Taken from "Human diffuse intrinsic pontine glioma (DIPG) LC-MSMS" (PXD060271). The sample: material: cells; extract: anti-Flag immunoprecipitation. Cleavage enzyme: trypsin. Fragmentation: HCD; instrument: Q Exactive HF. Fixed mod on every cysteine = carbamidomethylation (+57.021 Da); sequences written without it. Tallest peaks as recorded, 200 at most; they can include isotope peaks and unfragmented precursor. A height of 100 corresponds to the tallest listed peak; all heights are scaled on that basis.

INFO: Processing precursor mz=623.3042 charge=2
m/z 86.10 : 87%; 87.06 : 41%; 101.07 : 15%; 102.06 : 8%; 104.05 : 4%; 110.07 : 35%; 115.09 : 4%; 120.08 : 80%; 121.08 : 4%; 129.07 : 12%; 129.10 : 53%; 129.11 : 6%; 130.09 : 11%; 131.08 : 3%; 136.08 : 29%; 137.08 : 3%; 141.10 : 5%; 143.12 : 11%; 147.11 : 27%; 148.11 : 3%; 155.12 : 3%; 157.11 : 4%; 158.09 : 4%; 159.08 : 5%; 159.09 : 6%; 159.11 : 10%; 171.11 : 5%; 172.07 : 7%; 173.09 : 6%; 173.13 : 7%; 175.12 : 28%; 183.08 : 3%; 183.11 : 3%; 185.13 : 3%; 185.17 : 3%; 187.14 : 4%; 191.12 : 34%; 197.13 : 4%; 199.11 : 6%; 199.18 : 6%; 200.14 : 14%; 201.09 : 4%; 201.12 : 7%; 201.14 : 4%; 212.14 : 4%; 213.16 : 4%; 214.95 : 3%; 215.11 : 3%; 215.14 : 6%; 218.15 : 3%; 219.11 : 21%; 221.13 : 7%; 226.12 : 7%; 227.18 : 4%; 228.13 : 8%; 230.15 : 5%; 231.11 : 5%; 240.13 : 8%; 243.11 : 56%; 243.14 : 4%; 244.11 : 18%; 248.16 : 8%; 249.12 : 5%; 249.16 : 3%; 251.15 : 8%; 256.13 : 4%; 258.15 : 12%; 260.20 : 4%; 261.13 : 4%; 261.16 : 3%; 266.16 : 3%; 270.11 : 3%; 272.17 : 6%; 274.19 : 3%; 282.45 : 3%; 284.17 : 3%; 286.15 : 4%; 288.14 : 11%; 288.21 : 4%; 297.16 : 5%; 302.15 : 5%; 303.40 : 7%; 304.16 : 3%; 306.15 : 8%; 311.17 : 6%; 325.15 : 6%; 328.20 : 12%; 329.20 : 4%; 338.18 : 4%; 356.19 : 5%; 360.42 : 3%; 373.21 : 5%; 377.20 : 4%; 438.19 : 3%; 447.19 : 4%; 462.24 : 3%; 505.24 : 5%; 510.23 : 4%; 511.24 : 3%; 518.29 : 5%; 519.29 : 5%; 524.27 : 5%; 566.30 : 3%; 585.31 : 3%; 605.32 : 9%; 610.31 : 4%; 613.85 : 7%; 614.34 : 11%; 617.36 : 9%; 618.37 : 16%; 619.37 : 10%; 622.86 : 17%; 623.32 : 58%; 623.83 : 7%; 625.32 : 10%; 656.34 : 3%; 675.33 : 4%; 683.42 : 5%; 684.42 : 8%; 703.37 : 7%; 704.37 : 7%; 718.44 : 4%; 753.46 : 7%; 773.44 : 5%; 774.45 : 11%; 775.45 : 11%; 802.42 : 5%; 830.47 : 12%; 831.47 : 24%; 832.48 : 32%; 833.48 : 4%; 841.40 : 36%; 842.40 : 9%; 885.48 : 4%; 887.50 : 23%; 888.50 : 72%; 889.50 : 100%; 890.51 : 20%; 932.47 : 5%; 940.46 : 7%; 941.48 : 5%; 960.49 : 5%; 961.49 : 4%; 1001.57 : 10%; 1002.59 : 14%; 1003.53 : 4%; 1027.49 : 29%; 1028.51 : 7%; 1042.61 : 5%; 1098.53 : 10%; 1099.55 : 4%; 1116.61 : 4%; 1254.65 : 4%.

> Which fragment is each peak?
y(1) (147.11), y(2) (248.16), y(3) (377.20), y(4) (524.27), y(5) (625.32), y(7) (841.40), y(8) (940.46), y(9) (1027.49), y(10) (1098.53), b(2) (219.11), b(3) (306.15), y(1)-H2O (129.10), y(1)-NH3 (130.09), y(2)-H2O (230.15), y(5)-H2O^2 (304.16), y(9)-H2O^2 (505.24), b(3)-H2O (288.14), a(2) (191.12), int ASV-H2O (240.13), int ASV (258.15), E immonium (102.06), F immonium (120.08), F immonium iso1 (121.08), y(1) iso1 (148.11), y(2) iso1 (249.16), y(7) iso1 (842.40), y(8) iso1 (941.48)

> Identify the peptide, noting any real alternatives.
* FASVSETFETK, confident, 99%

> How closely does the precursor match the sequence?
That is an error of +1.1 ppm, since the calculated m/z is 623.3035.